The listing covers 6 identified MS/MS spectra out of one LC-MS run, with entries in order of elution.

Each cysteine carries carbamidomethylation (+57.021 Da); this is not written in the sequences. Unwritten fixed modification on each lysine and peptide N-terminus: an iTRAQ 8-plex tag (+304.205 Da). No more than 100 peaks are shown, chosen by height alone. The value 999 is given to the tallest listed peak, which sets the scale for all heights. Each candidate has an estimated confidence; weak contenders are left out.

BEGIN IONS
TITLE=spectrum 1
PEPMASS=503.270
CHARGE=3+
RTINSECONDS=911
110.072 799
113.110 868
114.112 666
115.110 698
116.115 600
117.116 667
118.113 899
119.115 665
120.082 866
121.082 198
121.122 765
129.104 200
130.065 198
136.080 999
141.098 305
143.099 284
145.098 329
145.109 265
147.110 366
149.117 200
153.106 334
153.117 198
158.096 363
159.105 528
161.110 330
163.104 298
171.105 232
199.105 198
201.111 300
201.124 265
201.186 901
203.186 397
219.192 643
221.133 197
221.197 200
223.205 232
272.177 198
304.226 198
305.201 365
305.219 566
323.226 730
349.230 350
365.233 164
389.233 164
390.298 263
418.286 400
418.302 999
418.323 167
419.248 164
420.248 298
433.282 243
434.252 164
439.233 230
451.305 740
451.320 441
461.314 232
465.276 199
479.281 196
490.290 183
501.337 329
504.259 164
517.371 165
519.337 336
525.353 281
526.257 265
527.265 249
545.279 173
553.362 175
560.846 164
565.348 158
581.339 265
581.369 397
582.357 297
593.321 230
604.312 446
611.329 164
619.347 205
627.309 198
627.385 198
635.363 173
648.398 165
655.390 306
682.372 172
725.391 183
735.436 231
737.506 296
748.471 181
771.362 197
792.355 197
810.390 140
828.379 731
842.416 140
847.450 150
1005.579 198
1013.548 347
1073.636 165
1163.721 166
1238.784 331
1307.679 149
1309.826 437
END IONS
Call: LYVGGSTSYTR [0.90]
Chemical formula: C60[13C]7H106N17[15N]O21
Intensity explained: 27%
Backbone bonds with an ion: 7 of 10
Stretches of unproven order: G5-S6, Y9-R11
Annotated peaks:
- 113.110: reporter ion
- 114.112: reporter ion
- 115.110: reporter ion
- 116.115: reporter ion
- 117.116: reporter ion
- 118.113: reporter ion
- 119.115: reporter ion
- 121.122: reporter ion
- 390.298: a1
- 418.302: b1
- 439.233: y3
- 526.257: y4
- 553.362: a2
- 581.369: b2
- 627.309: y5
- 771.362: y7
- 828.379: y8

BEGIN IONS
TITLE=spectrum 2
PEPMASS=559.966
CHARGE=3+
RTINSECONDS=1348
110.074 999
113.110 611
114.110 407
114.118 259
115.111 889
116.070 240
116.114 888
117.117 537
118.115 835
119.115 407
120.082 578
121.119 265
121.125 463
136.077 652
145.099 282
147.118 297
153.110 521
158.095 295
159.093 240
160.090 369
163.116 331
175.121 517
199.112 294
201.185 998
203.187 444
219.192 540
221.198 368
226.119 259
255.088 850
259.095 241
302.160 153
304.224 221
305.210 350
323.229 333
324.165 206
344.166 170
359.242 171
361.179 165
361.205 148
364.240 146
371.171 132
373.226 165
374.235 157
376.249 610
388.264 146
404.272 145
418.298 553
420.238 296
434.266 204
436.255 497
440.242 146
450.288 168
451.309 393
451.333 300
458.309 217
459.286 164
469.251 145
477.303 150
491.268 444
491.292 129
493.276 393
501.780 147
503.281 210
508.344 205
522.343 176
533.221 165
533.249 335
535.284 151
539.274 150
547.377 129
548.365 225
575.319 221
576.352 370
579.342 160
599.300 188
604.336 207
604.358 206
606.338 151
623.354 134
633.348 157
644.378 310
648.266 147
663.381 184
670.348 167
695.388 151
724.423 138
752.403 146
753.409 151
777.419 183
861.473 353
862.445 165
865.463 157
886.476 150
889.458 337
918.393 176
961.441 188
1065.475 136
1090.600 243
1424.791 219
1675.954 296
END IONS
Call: EGIIDSDGEVLAR [0.90]
Chemical formula: C64[13C]7H120N19[15N]O26
Intensity explained: 25%
Backbone bonds with an ion: 7 of 12
Stretches of unproven order: E1-G2, D5-D7, G8-E9, L11-A12
Annotated peaks:
- 113.110: reporter ion
- 114.110: reporter ion
- 114.118: reporter ion
- 115.111: reporter ion
- 116.114: reporter ion
- 117.117: reporter ion
- 118.115: reporter ion
- 119.115: reporter ion
- 121.119: reporter ion
- 158.095: y1-NH3
- 175.121: y1
- 359.242: y3
- 458.309: y4
- 491.268: b2
- 604.358: b3
- 644.378: y6
- 961.441: y9

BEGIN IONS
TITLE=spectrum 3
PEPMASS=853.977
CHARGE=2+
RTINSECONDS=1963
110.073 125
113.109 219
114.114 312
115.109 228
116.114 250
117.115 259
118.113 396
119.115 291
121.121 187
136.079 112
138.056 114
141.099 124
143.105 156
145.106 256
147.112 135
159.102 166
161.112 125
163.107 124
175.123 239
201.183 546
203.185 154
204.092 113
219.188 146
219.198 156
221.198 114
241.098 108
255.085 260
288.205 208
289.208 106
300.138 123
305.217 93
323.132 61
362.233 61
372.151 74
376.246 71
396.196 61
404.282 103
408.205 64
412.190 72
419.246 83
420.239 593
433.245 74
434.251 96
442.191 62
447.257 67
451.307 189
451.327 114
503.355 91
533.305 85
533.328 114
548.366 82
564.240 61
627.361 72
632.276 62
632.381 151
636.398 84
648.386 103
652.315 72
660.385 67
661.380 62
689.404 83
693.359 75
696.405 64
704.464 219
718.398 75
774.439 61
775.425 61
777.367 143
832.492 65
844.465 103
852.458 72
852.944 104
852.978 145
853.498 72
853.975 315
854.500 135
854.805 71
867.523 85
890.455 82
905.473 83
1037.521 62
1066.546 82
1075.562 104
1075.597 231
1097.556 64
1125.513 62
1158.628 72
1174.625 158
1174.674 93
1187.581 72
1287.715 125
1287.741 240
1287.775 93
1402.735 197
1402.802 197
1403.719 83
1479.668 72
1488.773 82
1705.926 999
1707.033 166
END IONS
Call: DIVGLQEQVFVR [0.90]
Chemical formula: C70[13C]7H127N20[15N]O22
Intensity explained: 27%
Backbone bonds with an ion: 6 of 11
Stretches of unproven order: Q6-E7, Q8-R12
Annotated peaks:
- 113.109: reporter ion
- 114.114: reporter ion
- 115.109: reporter ion
- 116.114: reporter ion
- 117.115: reporter ion
- 118.113: reporter ion
- 119.115: reporter ion
- 121.121: reporter ion
- 420.239: b1
- 533.328: b2
- 632.381: b3
- 648.386: y5
- 689.404: b4
- 905.473: y7
- 1075.597: y9
- 1174.674: y10
- 1287.741: y11

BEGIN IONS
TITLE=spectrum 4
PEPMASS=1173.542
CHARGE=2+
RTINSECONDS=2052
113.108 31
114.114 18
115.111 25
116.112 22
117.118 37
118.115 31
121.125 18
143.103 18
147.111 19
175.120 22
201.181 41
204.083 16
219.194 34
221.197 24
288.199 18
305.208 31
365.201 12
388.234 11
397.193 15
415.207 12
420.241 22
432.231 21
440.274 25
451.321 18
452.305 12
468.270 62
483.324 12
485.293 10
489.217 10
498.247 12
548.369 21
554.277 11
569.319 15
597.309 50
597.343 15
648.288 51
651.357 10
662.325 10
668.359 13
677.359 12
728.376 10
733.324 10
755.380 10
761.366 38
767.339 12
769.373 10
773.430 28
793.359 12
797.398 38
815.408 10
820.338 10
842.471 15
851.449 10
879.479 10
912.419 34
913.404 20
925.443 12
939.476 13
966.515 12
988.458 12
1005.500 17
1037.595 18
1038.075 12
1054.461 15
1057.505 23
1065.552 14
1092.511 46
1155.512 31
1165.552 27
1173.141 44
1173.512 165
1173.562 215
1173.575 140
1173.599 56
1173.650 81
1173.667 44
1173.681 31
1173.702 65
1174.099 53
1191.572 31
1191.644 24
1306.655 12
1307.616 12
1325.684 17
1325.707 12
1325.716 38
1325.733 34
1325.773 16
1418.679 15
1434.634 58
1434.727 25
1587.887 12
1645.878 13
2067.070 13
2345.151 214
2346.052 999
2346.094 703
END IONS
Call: YEAEDQDVSMLLSEQER [0.90]
Chemical formula: C91[13C]7H156N25[15N]O38S
Intensity explained: 29%
Backbone bonds with an ion: 12 of 16
Stretches of unproven order: M10-L11, S13-E16
Annotated peaks:
- 113.108: reporter ion
- 114.114: reporter ion
- 115.111: reporter ion
- 116.112: reporter ion
- 117.118: reporter ion
- 118.115: reporter ion
- 175.120: y1
- 440.274: a1
- 468.270: b1
- 569.319: a2
- 597.309: b2
- 648.288: y5
- 668.359: b3
- 761.366: y6
- 797.398: b4
- 912.419: b5
- 988.458: y8-NH3
- 1005.500: y8
- 1092.511: y9
- 1155.512: b7
- 1306.655: y11
- 2346.094: prec

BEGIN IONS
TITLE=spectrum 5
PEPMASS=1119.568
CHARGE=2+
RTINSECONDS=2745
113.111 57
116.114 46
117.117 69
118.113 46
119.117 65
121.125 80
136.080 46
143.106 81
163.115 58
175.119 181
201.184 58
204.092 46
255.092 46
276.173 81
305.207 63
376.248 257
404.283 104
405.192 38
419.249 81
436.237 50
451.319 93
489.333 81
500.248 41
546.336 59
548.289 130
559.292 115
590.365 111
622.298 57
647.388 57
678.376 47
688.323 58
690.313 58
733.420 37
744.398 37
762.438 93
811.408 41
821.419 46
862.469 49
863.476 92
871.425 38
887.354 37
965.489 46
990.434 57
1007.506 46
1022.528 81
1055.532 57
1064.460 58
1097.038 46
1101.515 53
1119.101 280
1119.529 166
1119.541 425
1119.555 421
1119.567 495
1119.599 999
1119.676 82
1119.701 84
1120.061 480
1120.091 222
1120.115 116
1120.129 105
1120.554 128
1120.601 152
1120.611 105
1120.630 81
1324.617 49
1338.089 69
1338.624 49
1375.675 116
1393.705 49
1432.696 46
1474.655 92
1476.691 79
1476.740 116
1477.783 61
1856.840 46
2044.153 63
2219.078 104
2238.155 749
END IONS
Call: ALTGDTPASLSSGLDELMR [0.90]
Chemical formula: C87[13C]7H160N25[15N]O34S
Intensity explained: 23%
Backbone bonds with an ion: 7 of 18
Stretches of unproven order: T3-D5, P7-D15, L17-M18
Annotated peaks:
- 113.111: reporter ion
- 116.114: reporter ion
- 117.117: reporter ion
- 118.113: reporter ion
- 119.117: reporter ion
- 175.119: y1
- 376.248: b1
- 419.249: y3
- 489.333: b2
- 548.289: y4
- 762.438: b5
- 863.476: b6
- 1375.675: y13
- 1476.740: y14
- 2238.155: prec

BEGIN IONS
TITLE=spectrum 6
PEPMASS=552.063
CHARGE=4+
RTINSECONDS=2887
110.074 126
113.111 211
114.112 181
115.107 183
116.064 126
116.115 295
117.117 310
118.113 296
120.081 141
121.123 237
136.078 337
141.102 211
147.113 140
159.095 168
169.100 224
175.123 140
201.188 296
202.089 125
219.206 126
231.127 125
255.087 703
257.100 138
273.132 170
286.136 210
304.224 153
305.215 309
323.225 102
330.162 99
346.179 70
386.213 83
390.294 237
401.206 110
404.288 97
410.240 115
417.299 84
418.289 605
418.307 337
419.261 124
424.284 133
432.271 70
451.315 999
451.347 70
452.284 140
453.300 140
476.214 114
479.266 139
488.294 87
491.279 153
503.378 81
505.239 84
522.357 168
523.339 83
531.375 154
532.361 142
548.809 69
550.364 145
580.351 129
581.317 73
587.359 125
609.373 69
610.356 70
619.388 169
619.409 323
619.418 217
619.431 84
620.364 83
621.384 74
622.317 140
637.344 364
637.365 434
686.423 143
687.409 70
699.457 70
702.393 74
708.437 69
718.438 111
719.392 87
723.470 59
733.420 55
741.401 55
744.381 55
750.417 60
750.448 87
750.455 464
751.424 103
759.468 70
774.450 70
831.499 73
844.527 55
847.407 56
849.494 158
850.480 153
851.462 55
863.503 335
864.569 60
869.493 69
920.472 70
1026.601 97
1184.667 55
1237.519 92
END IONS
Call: FQGLLYSAAMTVPAK [0.99]
Chemical formula: C88[13C]14H165N23[15N]2O26S
Intensity explained: 29%
Backbone bonds with an ion: 8 of 14
Stretches of unproven order: Q2-G3, L5-Y6, S7-A8, A9-V12
Annotated peaks:
- 113.111: reporter ion
- 114.112: reporter ion
- 115.107: reporter ion
- 116.115: reporter ion
- 117.117: reporter ion
- 118.113: reporter ion
- 136.078: imm. Y
- 305.215: tag ion
- 424.284: a1
- 451.315: y1
- 452.284: b1
- 522.357: y2
- 609.373: a3
- 619.409: y3
- 637.365: b3
- 733.420: b4-NH3
- 750.448: b4
- 1026.601: b6
- 1184.667: b8

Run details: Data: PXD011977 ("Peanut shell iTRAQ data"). The origin of the sample is Arachis hypogaea. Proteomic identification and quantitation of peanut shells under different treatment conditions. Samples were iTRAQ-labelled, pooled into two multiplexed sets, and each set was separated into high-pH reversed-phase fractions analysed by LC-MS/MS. Sample details: run type: fraction series; material: shell; extract: high-pH reversed-phase peptide fraction; itraq channels: mixed treatment conditions. Proteins were subjected to digestion with trypsin. The mass spectrometer used for acquisition was TripleTOF 5600.